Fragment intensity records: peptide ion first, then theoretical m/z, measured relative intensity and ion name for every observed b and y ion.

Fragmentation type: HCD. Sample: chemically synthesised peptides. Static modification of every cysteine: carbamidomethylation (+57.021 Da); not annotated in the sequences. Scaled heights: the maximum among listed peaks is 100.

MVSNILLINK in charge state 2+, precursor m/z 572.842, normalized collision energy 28
147.11 7 y(1)
231.12 30 b(2)
261.16 18 y(2)
318.15 5 b(3)
374.24 13 y(3)
432.19 3 b(4)
487.32 16 y(4)
545.28 4 b(5)
600.41 29 y(5)
713.49 9 y(6)
771.44 2 b(7)
827.53 10 y(7)
914.57 100 y(8)
1013.64 15 y(9)

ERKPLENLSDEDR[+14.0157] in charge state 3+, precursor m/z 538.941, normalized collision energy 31
189.13 12 y(1)
286.15 4 b(2)
304.16 10 y(2)
312.70 2 b(5)^2
318.14 2 y(5)^2
374.68 2 y(6)^2
377.22 11 b(6)^2
414.25 5 b(3)
433.20 17 y(3)
434.24 8 b(7)^2
490.78 9 b(8)^2
511.30 1 b(4)
534.30 2 b(9)^2
548.23 25 y(4)
591.81 5 b(10)^2
624.38 7 b(5)
635.26 100 y(5)
713.84 3 b(12)^2
748.35 23 y(6)
753.43 13 b(6)
862.39 17 y(7)
867.47 8 b(7)
991.43 4 y(8)

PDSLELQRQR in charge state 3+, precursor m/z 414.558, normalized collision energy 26
175.12 9 y(1)
213.09 9 b(2)
300.12 2 b(3)
303.18 2 y(2)
350.71 8 y(5)^2
415.24 48 y(6)^2
471.78 6 y(7)^2
515.29 87 y(8)^2
572.81 100 y(9)^2

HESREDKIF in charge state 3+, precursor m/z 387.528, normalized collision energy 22
166.09 71 y(1)
267.11 10 b(2)
279.17 6 y(2)
377.66 14 b(6)^2
441.71 100 b(7)^2
447.74 12 y(7)^2
498.25 82 b(8)^2
512.26 27 y(8)^2
754.31 4 b(6)
882.41 10 b(7)

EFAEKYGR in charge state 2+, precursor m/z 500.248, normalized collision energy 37
175.12 18 y(1)
232.14 26 y(2)
262.15 9 y(4)^2
277.12 19 b(2)
326.67 3 y(5)^2
348.16 5 b(3)
362.19 19 y(6)^2
395.20 74 y(3)
435.73 17 y(7)^2
523.30 85 y(4)
652.34 60 y(5)
723.38 100 y(6)
870.45 7 y(7)

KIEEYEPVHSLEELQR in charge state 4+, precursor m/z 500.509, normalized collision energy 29
175.12 11 y(1)
208.63 1 y(3)^2
242.19 2 b(2)
303.18 17 y(2)
332.17 2 b(5)^2
371.23 5 b(3)
396.69 1 b(6)^2
403.22 7 y(10)^3
416.26 13 y(3)
445.22 1 b(7)^2
500.27 100 b(4)
506.26 32 y(8)^2
545.30 12 y(4)
555.80 4 y(9)^2
563.28 1 b(9)^2
604.33 64 y(10)^2
606.80 4 b(10)^2
663.33 34 b(5)
668.85 3 y(11)^2
674.35 6 y(5)
727.86 6 b(12)^2
750.38 2 y(12)^2
787.43 4 y(6)
792.38 11 b(6)
874.46 9 y(7)
1011.52 3 y(8)